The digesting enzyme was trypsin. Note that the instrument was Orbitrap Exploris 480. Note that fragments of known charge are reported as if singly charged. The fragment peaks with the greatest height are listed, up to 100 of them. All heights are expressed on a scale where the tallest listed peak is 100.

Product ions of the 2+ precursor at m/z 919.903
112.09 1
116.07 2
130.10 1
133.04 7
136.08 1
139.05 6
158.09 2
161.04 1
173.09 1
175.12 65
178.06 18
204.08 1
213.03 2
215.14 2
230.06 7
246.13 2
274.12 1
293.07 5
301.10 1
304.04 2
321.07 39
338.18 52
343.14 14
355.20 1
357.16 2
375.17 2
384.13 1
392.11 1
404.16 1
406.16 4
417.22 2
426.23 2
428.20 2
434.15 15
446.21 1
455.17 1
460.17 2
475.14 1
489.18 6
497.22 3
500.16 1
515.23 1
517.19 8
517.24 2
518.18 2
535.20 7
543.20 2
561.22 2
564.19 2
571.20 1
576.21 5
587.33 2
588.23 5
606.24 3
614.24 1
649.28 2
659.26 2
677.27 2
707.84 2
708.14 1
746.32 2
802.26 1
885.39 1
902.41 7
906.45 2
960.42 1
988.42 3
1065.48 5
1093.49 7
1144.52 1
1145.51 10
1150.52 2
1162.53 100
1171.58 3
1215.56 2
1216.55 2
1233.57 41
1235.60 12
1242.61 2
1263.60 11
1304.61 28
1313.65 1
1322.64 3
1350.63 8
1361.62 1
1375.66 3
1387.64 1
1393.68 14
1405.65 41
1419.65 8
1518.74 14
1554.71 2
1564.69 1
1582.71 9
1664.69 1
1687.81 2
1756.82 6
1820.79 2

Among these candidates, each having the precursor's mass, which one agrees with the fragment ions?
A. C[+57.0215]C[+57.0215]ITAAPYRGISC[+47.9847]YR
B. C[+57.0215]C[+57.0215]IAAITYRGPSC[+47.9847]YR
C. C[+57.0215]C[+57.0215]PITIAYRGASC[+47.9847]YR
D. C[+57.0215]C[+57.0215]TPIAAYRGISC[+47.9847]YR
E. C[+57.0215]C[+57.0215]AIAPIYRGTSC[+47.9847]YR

Candidate A. Matched b and y ion counts: 22 for A, 12 for B, 9 for C, 14 for D and 11 for E.

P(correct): 90%
Ions assigned: [(1162.53, "y9"), (175.12, "y1"), (338.18, "y2"), (1233.57, "y10"), (1405.65, "y12"), (321.07, "b2"), (1304.61, "y11"), (434.15, "b3"), (1518.74, "y13"), (1235.60, "a11"), (1263.60, "b11"), (1145.51, "y9-NH3"), (517.19, "b4-H2O"), (1350.63, "b12"), (133.04, "a1"), (1093.49, "b9"), (902.41, "y7"), (535.20, "b4"), (489.18, "y3"), (588.23, "b5-H2O"), (1065.48, "y8"), (293.07, "a2"), (576.21, "y4"), (406.16, "a3"), (1322.64, "a12"), (606.24, "b5"), (1216.55, "y10-NH3"), (417.22, "int. PYR"), (746.32, "y6"), (357.16, "int. C[+57.0215]IT-H2O"), (677.27, "b6"), (246.13, "int. C[+57.0215]I-CO"), (1150.52, "b10"), (215.14, "int. IT"), (158.09, "y1-NH3"), (587.33, "int. PYRGI"), (1215.56, "y10-H2O"), (375.17, "int. C[+57.0215]IT"), (649.28, "a6"), (659.26, "b6-H2O"), (274.12, "int. C[+57.0215]I"), (1144.52, "y9-H2O"), (1387.64, "y12-H2O"), (885.39, "y7-NH3"), (112.09, "imm. R-NH3"), (446.21, "int. C[+57.0215]ITA"), (1664.69, "b14"), (173.09, "int. TA"), (136.08, "imm. Y")]